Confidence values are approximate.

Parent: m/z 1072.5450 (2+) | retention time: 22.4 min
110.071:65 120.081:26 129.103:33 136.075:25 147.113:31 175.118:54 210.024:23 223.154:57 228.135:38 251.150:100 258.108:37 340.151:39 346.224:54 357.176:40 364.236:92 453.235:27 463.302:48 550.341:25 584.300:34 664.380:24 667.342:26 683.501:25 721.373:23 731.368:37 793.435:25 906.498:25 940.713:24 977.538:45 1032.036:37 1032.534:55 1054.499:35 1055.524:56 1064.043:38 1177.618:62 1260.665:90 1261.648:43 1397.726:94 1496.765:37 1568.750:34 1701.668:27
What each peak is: y1 +R (175.118) | y4 +YLV (550.341) | y5 +N (664.380) | y6 +E (793.435) | y7 +I (906.498) | y8 +A (977.538) | y10 +AE (1177.618) | y12^2 +HM[Oxidation] (731.368) | b2 +QE (258.108) | b3 +V (357.176) | b5 +LN (584.300) | b3-17 (340.151) | b4-17 (453.235) | b12-18^2 (667.342) | prec-17^2 (1064.043) | imm. H (110.071) | imm. Y (136.075)
Possible sequences:
- QEVLNVHM[Oxidation]AEAIENYLVR, 0.99
Formula: C93H150N26O30S; Calculated monoisotopic mass: 2143.0732 Da; Matched intensity: 37%; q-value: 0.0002; Protein: MoxR-related protein (VC_A0175, Q9KMZ1); Protein positions: 210-227; Taxon: Vibrio cholerae; Precursor neutral mass: 2143.075 Da

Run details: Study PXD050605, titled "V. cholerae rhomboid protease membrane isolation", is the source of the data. In terms of species, the sample is from Vibrio cholerae O1 biovar El Tor str. N16961. Experimental condition: strain: N16961; material: membrane fraction; fraction: gel band 10. The enzyme used for digestion was trypsin. Data were collected on Orbitrap Fusion Lumos.